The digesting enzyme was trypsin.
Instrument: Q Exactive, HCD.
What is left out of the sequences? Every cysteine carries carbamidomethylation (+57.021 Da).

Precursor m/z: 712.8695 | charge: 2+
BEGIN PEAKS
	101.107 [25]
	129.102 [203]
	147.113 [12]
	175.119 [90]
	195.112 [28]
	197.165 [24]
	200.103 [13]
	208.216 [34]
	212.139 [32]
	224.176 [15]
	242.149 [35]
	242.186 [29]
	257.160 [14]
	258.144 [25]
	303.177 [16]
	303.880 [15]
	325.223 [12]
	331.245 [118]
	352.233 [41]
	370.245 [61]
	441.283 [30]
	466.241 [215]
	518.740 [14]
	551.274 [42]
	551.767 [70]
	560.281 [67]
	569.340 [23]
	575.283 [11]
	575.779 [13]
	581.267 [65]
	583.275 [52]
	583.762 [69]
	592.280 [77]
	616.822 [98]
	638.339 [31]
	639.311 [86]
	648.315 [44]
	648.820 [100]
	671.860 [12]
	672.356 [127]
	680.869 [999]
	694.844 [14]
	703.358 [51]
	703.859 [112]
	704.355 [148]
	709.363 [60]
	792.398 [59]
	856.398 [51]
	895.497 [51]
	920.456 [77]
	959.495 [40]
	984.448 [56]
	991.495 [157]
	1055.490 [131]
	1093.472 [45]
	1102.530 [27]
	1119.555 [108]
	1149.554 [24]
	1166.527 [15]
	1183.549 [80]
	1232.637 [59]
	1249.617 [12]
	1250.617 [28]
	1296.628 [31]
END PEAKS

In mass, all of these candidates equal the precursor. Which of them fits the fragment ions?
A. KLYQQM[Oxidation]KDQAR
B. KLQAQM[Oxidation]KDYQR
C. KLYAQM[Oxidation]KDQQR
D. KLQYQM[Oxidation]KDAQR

B; KLQAQM[Oxidation]KDYQR. b and y ions that find a matching peak: 7 for A, 18 for B, 8 for C and 10 for D.

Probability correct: 99%
Peak labels: 175.119 [y1], 303.177 [y2], 466.241 [y3], 581.267 [y4], 709.363 [y5], 856.398 [y6], 984.448 [y7], 1055.490 [y8], 1183.549 [y9], 592.280 [y9(2+)], 1296.628 [y10], 648.820 [y10(2+)], 242.186 [b2], 370.245 [b3], 441.283 [b4], 569.340 [b5], 959.495 [b8], 1250.617 [b10], 792.398 [y6-CH4SO], 920.456 [y7-CH4SO], 991.495 [y8-CH4SO], 1119.555 [y9-CH4SO], 1166.527 [y9-NH3], 560.281 [y9-CH4SO(2+)], 583.275 [y9-H2O(2+)], 583.762 [y9-NH3(2+)], 1232.637 [y10-CH4SO], 616.822 [y10-CH4SO(2+)], 224.176 [b2-H2O], 352.233 [b3-H2O], 895.497 [b8-CH4SO], 101.107 [a1], 680.869 [parent-CH4SO(2+)], 703.859 [parent-H2O(2+)], 704.355 [parent-NH3(2+)]